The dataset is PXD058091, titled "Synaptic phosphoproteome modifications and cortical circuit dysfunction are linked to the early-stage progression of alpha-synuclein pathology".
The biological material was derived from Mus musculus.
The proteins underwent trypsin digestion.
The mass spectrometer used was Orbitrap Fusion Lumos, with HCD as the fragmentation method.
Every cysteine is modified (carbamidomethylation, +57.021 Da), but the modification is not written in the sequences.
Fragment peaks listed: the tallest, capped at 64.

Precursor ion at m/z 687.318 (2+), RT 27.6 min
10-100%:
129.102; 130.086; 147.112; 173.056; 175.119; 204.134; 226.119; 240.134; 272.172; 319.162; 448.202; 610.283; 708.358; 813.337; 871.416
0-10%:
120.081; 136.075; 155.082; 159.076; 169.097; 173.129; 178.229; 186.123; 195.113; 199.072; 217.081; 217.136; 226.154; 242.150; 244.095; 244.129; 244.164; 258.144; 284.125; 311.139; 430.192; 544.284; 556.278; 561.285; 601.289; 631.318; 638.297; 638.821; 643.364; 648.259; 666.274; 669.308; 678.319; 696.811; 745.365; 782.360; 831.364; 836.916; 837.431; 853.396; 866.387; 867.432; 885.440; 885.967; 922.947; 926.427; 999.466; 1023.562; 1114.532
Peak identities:
ion	m/z
F immonium	120.08
y1-H2O	129.10
y1-NH3	130.09
Y immonium	136.08
y1	147.11
b2	173.06
y2-H2O	186.12
y2	204.13
y3	319.16
y4-H2O	430.19
y4	448.20
y5	561.29
y10 2+	601.29
b6-H2O	648.26
b6	666.27
prec-H2O 2+	678.32
y6	708.36
b7	813.34
y7-H2O	853.40
y7	871.42
b8	926.43
y9	1114.53
Match: GDSDKYFIEDGK (0.99)
Mods: none
Elemental formula: C60H88N14O23
Monoisotopic mass: 1372.6147 Da
Bonds covered: 9 of 11
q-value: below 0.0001
Protein match: Neural cell adhesion molecule L1 (L1cam, P11627)
Protein positions: 563-574
Protein's organism: Mus musculus
Precursor neutral mass: 1372.621 Da
Order taken from the database: G1-D2, D4-K5